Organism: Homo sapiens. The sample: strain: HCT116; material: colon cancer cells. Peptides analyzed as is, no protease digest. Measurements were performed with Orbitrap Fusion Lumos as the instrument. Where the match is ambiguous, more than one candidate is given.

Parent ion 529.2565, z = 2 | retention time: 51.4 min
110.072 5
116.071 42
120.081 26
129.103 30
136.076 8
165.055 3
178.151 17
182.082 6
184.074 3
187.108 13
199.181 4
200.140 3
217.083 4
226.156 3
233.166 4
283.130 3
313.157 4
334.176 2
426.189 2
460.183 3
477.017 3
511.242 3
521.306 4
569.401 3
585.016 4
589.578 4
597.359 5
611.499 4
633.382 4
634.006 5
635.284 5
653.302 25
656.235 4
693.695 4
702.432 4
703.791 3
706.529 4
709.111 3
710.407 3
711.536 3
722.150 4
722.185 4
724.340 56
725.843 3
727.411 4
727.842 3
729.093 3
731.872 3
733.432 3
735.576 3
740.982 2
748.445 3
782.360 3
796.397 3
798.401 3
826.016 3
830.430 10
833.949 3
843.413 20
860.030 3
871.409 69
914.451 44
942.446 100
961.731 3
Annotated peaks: {"116.071": "y1 +P", "187.108": "y2 +A", "334.176": "y3 +F", "653.302": "b5", "724.340": "b6 +A", "871.409": "b7 +F", "942.446": "b8 +A", "843.413": "a7", "914.451": "a8", "120.081": "imm F"}
Leading candidate: (-17.03)-QEQRQAFAP
Probability correct: 98%
Other candidates: n/a
Elemental formula: C46H68N14O15
Error: -0.4 ppm
Explained intensity: 62%
Backbone bonds with an ion: 4 of 8
Protein match: Protein regulator of cytokinesis 1 (PRC1, O43663)
Order taken from the database: Q1-Q5